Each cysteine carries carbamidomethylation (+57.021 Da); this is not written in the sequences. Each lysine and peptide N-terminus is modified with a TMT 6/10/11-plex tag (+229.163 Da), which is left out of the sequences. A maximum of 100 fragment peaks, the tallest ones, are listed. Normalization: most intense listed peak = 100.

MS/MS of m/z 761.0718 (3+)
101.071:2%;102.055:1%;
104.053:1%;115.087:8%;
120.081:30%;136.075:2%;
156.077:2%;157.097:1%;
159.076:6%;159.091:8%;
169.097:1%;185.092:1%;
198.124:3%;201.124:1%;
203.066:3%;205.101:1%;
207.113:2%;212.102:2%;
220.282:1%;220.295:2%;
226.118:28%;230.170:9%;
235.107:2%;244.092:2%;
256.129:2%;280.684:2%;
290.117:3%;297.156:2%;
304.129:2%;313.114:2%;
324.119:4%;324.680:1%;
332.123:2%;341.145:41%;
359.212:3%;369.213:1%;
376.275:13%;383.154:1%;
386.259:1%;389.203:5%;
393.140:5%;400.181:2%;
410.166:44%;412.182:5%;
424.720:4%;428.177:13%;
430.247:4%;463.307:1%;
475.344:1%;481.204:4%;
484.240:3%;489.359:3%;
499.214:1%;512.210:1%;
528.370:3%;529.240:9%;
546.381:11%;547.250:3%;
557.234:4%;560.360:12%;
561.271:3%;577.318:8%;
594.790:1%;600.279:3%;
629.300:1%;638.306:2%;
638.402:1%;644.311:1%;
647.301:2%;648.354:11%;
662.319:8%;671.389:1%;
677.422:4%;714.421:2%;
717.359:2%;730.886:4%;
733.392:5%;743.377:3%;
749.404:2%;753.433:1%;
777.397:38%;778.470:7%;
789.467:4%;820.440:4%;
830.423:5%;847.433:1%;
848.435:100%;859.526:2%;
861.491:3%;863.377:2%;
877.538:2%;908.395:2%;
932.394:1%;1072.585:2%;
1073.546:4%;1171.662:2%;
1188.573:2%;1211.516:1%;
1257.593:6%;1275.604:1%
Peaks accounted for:
- imm Q, 101.071
- imm E, 102.055
- imm M, 104.053
- imm F, 120.081
- internal AP, 169.097
- internal PQ-CO, 198.124
- internal VT, 201.124
- internal PQ, 226.118
- cleaved tag, 230.170
- internal QD, 244.092
- internal TMG, 290.117
- internal APQ, 297.156
- internal QDS[-18.0106], 313.114
- internal DS[-18.0106]F, 332.123
- internal PQD, 341.145
- b1, 359.212
- y1, 376.275
- internal PQDS[-18.0106], 410.166
- internal APQD, 412.182
- b2, 430.247
- y2, 489.359
- y3-H2O, 528.370
- y3, 546.381
- internal PQDS[-18.0106]F, 557.234
- b3, 577.318
- b4, 648.354
- y4, 677.422
- a5, 749.404
- b5, 777.397
- y5, 778.470
- a6, 820.440
- b6-H2O, 830.423
- b6, 848.435
- y6-H2O, 859.526
- y6, 877.538
- b8, 1073.546
- b9, 1188.573
- b10, 1257.593
Best candidate: EAFAEAPQDS[-18.0106]FVTMGIK - 0.75
Measured neutral mass: 2280.194 Da

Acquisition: This sample is of Oceanidesulfovibrio marinus origin. Sample conditions: run type: fraction series; strain: CS1; material: cells. Proteins were digested with trypsin. Acquisition details: instrument Q Exactive Plus, fragmentation HCD.